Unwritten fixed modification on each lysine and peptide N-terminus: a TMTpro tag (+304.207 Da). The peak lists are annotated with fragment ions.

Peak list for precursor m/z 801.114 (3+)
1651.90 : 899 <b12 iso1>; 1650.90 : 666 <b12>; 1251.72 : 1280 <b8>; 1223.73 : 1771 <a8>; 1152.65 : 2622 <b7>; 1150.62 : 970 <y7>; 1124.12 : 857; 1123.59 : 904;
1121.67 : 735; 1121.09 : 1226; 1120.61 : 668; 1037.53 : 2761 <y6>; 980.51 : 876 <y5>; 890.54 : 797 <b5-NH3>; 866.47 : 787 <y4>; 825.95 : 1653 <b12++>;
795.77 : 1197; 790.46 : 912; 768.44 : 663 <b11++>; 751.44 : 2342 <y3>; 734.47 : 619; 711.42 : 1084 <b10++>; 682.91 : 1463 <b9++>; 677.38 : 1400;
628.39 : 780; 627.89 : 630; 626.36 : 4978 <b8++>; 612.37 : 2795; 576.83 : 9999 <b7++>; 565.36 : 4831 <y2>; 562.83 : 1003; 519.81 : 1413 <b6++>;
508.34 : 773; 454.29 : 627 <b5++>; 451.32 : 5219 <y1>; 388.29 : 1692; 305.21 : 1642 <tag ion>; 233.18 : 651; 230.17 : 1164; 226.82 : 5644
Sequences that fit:
1. RVLYAMNVLGNDWNK: 99%
Formula: C96[13C]14H175N25[15N]4O28S
Calculated mass: 2400.3233 Da
Neutral mass: 2400.320 Da
Order taken from the database: R1-A5

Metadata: Protease: trypsin. Spectrometer: Orbitrap Fusion Lumos.